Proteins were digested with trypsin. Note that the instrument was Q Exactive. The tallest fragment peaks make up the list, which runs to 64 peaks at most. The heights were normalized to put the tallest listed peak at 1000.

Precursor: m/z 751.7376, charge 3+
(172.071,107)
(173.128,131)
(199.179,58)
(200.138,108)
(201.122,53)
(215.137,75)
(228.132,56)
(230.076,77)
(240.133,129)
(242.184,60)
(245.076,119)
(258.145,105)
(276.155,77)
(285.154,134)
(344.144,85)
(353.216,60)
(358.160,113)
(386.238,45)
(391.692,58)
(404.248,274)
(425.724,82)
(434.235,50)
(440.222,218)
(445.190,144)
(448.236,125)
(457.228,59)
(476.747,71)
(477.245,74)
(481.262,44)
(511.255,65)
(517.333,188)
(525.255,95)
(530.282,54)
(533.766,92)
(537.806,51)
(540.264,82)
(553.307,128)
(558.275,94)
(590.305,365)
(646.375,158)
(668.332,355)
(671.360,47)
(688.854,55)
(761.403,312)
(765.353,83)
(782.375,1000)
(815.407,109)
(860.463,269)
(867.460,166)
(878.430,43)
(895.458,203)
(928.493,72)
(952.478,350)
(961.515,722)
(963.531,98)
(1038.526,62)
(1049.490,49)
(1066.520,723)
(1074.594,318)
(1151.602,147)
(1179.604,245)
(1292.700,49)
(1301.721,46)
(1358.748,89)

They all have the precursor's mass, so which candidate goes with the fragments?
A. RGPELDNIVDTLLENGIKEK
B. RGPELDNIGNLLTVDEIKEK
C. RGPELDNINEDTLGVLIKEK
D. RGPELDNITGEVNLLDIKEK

RGPELDNIGNLLTVDEIKEK, option B.

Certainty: 0.99
Labelled peaks:
276.155 → y2
404.248 → y3
517.333 → y4
646.375 → y5
761.403 → y6
860.463 → y7
961.515 → y8
481.262 → y8++
1074.594 → y9
537.806 → y9++
1301.721 → y11
1358.748 → y12
440.222 → b4
553.307 → b5
668.332 → b6
782.375 → b7
391.692 → b7++
895.458 → b8
448.236 → b8++
952.478 → b9
476.747 → b9++
1066.520 → b10
533.766 → b10++
1179.604 → b11
590.305 → b11++
1292.700 → b12
258.145 → y2-H2O
386.238 → y3-H2O
671.360 → y12-NH3++
765.353 → b7-NH3
878.430 → b8-NH3
1049.490 → b10-NH3
525.255 → b10-NH3++
688.854 → b13-NH3++
867.460 → a8
1038.526 → a10
172.071 → int. GN
173.128 → int. TV-CO
200.138 → int. NI-CO
201.122 → int. TV
215.137 → int. LT
228.132 → int. NI
230.076 → int. DN
242.184 → int. IK
245.076 → int. DE
285.154 → int. NIG
344.144 → int. VDE
358.160 → int. ELD
445.190 → int. TVDE
457.228 → int. VDEI
477.245 → b9++ iso1